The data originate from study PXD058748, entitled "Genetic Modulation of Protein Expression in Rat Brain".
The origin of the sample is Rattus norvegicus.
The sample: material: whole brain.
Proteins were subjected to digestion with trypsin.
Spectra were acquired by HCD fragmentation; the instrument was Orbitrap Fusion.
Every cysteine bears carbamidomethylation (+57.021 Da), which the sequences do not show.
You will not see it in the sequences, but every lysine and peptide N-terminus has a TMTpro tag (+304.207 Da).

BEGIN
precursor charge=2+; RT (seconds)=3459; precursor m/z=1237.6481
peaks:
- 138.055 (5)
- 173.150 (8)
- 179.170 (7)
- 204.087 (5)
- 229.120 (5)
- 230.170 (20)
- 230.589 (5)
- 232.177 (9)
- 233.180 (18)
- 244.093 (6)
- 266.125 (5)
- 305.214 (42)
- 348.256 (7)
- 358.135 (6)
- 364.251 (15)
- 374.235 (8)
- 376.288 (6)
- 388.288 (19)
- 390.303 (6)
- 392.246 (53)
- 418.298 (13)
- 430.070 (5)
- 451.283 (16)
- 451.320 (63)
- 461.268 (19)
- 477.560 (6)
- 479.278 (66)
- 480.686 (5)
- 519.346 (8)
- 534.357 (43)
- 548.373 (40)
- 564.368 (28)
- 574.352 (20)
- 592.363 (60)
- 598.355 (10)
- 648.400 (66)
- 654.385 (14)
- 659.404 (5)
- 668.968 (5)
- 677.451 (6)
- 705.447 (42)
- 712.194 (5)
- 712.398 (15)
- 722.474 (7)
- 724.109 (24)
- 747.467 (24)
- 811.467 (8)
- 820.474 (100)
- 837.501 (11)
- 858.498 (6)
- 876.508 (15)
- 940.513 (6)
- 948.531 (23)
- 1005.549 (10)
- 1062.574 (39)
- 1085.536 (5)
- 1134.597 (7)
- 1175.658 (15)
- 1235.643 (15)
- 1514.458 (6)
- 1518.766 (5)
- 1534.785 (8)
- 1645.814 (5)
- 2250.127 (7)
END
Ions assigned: 451.320 y1, 598.355 y2, 712.398 y3, 811.467 y4, 940.513 y5, 392.246 b1, 479.278 b2, 592.363 b3, 705.447 b4, 820.474 b5, 948.531 b6, 1062.574 b7, 1175.658 b8, 1534.785 b11, 534.357 y2-CH4SO, 648.400 y3-CH4SO, 747.467 y4-CH4SO, 876.508 y5-CH4SO, 1005.549 y6-CH4SO, 1134.597 y7-CH4SO, 1235.643 y8-CH4SO, 461.268 b2-H2O, 574.352 b3-H2O, 1645.814 b12-H2O, 364.251 a1, 451.283 a2, 564.368 a3, 677.451 a4, 229.120 int LD, 244.093 int DQ, 358.135 int DQN, 305.214 whole tag
Putative IDs:
1. SSLLDQNLTEEEVNM[Oxidation]K [99%]
Molecular formula: C92[13C]14H178N22[15N]4O38S
Precursor mass error: -2.0 ppm
Intensity explained: 74%
Cleavages seen: 13 of 15
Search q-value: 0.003